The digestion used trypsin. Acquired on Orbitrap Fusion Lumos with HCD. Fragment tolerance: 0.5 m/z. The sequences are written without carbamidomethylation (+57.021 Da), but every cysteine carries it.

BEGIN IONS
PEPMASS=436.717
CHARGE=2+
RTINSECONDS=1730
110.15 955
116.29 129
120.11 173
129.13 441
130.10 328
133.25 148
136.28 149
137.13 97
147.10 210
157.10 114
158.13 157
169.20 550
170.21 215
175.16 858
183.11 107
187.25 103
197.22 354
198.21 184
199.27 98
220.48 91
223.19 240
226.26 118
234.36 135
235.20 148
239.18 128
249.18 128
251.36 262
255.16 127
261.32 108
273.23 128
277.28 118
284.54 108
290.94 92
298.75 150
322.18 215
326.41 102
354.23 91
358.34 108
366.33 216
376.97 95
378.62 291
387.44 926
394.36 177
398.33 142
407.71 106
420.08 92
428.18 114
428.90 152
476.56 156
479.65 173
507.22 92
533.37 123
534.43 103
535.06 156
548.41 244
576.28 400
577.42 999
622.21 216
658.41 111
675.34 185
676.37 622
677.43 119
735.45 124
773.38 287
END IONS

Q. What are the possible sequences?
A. HLDICSK
Confidence in the match: very strong, 99%
Alternative assignments: n/a

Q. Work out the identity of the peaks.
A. 129.13 -> y1-H2O; 147.10 -> y1; 223.19 -> a2; 234.36 -> y2; 251.36 -> b2; 366.33 -> b3; 394.36 -> y3; 507.22 -> y4; 735.45 -> y6